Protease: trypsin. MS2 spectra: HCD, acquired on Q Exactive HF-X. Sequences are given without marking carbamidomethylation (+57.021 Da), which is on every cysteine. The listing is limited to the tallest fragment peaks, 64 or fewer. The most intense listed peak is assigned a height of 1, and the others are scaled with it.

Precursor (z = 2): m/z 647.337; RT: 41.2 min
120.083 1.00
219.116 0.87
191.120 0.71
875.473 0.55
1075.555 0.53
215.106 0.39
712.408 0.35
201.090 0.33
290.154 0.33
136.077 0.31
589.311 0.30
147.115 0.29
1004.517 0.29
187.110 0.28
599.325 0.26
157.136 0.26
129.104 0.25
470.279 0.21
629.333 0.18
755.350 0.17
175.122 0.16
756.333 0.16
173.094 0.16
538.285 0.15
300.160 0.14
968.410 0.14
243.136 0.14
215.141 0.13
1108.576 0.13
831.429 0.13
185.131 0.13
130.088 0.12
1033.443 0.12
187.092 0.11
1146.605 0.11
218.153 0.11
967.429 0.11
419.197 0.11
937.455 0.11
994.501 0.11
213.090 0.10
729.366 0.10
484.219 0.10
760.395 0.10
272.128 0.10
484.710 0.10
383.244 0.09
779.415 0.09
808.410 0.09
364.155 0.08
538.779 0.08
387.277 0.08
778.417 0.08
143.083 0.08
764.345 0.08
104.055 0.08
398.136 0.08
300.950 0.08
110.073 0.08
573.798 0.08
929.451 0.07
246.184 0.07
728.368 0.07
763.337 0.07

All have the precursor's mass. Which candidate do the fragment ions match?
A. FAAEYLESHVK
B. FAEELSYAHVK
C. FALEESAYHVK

The answer is FAAEYLESHVK, option A. In terms of matched b and y ions, the counts are 13 for A, 6 for B and 6 for C.

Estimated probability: 99%
Peak labels:
120.083,F immonium
219.116,b2
191.120,a2
875.473,y7
1075.555,y9
712.408,y6
201.090,int AE
290.154,b3
136.077,Y immonium
147.115,y1
1004.517,y8
599.325,y5
129.104,y1-H2O
470.279,y4
173.094,int AE-CO
538.285,y9²⁺
243.136,int LE
215.141,int LE-CO
130.088,y1-NH3
419.197,b4
272.128,int AAE
383.244,y3
364.155,int AEY
143.083,int AA
110.073,H immonium
573.798,y10²⁺
246.184,y2